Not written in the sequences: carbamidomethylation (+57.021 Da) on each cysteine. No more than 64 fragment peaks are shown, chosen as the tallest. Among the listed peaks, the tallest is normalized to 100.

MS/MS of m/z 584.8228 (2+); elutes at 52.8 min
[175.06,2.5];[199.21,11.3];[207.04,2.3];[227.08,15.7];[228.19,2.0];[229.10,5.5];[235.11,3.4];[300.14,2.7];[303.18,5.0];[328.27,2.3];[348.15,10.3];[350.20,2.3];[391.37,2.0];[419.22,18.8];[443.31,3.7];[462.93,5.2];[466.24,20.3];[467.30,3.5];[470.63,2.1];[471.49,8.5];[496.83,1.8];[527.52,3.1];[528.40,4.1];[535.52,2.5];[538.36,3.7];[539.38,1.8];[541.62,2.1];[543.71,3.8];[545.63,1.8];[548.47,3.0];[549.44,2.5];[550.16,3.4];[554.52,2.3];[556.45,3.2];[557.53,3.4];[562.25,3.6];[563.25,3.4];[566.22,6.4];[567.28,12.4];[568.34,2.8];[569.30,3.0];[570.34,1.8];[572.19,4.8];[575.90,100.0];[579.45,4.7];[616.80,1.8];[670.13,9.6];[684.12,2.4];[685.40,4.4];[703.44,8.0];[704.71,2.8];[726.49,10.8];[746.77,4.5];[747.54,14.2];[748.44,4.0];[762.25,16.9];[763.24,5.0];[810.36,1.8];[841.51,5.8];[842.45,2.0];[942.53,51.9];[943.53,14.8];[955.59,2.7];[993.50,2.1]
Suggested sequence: LLTDFLYQR
Confidence: confident, 99%
Molecular formula: C55H85N13O15; Precursor mass error: +1.9 ppm; Intensity explained: 56%; Backbone bonds with an ion: 8 of 8; Taxon: Trypanosoma brucei; Observed mass: 1167.631 Da; Order not fixed by the main ion series: none
Interpreted peaks:
575.90: p-H2O^2
942.53: y(7)
466.24: y(3)
227.08: b(2)
943.53: y(7)+i
199.21: a(2)
726.49: y(5)
703.44: b(6)
841.51: y(6)
303.18: y(2)
579.45: y(4)
685.40: b(6)-H2O
528.40: y(8)^2
443.31: b(4)
467.30: y(3)+i
175.06: y(1)
328.27: b(3)
842.45: y(6)+i

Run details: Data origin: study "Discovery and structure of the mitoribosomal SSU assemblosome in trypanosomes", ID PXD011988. The sample was taken from Trypanosoma brucei brucei TREU927. Sample conditions: strain: TREU927; material: affinity-purified mitoribosomal small subunit assembly intermediate. Protein digestion was performed with trypsin. Mass spectrometer: LTQ Orbitrap Elite. Expect fragment mass errors of up to 0.5 m/z.